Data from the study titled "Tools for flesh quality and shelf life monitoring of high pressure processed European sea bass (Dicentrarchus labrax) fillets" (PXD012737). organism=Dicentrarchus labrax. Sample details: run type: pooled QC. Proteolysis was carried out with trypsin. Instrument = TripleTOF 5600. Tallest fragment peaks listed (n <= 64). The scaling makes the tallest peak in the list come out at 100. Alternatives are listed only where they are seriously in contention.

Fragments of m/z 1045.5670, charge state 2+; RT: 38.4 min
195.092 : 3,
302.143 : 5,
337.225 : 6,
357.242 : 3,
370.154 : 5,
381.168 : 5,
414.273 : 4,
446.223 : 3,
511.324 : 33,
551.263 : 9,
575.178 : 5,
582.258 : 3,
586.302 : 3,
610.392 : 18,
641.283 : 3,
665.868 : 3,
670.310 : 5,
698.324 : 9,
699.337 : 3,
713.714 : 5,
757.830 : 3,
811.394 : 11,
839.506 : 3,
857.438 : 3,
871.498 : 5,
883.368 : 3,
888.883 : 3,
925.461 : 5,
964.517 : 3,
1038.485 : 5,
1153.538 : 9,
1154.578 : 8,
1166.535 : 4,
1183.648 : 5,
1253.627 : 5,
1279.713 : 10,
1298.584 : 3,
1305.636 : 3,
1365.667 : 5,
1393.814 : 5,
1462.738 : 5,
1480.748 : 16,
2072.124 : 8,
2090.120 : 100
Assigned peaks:
| m/z | ion |
|---|---|
| 414.273 | y4 |
| 511.324 | y5 |
| 551.263 | b6 |
| 610.392 | y6 |
| 698.324 | b7 |
| 811.394 | b8 |
| 925.461 | b9 |
| 1279.713 | y12 |
| 1462.738 | b14-H2O |
| 1480.748 | b14 |
| 2090.120 | precursor |
Candidate: HGVGEAFINLDVIDVPGPIK (fairly high, 90%)
Chemical formula: C96H152N24O28
Calculated monoisotopic mass: 2089.1208 Da
Explained intensity: 61%
Protein's organism: Dicentrarchus labrax